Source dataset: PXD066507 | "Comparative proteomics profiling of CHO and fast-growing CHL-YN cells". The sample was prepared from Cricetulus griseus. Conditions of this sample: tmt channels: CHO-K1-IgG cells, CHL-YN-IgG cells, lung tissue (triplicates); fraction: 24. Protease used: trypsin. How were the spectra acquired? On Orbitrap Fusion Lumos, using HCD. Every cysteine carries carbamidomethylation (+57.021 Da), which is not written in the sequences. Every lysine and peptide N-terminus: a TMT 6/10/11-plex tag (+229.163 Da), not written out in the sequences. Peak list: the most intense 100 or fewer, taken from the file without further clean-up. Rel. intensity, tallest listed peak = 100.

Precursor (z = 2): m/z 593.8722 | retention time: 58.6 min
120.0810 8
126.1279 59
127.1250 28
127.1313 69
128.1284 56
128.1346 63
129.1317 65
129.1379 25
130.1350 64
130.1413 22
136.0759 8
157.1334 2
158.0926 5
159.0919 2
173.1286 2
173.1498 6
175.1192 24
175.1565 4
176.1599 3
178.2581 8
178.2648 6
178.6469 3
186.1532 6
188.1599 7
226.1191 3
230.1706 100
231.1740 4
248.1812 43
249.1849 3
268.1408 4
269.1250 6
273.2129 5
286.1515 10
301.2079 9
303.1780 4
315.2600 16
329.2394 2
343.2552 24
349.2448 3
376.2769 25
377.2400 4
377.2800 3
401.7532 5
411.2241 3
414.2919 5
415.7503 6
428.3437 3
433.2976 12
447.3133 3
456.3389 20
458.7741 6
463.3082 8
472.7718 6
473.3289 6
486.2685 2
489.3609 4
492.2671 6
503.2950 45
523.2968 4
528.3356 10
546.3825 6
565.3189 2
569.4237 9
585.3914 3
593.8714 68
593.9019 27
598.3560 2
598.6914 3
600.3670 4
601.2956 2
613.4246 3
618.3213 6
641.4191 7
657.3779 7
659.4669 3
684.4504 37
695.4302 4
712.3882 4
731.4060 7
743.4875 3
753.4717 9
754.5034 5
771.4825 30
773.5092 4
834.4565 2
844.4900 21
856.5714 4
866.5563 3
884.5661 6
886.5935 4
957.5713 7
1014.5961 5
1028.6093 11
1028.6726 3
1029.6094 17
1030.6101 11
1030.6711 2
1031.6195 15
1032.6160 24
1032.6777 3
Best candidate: ILIDSIQR (almost certain)
PTMs: only the fixed ones
Molecular formula: C50[13C]4H96N13[15N]O15
Precursor mass error: +1.2 ppm
Share of listed intensity explained: 67%
Bond coverage: 7 of 7
Observed mass: 1185.730 Da
Order not fixed by the main ion series: none
Peak labels: 126.1279 (tag reporter) | 127.1250 (tag reporter) | 127.1313 (tag reporter) | 128.1284 (tag reporter) | 128.1346 (tag reporter) | 129.1317 (tag reporter) | 129.1379 (tag reporter) | 130.1350 (tag reporter) | 130.1413 (tag reporter) | 158.0926 (y1-NH3) | 175.1192 (y1) | 230.1706 (intact tag) | 231.1740 (intact tag isotope) | 286.1515 (y2-NH3) | 303.1780 (y2) | 315.2600 (a1) | 343.2552 (b1) | 428.3437 (a2) | 456.3389 (b2) | 486.2685 (y4-NH3) | 503.2950 (y4) | 569.4237 (b3) | 593.8714 (precursor++) | 601.2956 (y5-NH3) | 618.3213 (y5) | 684.4504 (b4) | 731.4060 (y6) | 743.4875 (a5) | 753.4717 (b5-H2O) | 771.4825 (b5) | 844.4900 (y7) | 856.5714 (a6) | 866.5563 (b6-H2O) | 884.5661 (b6)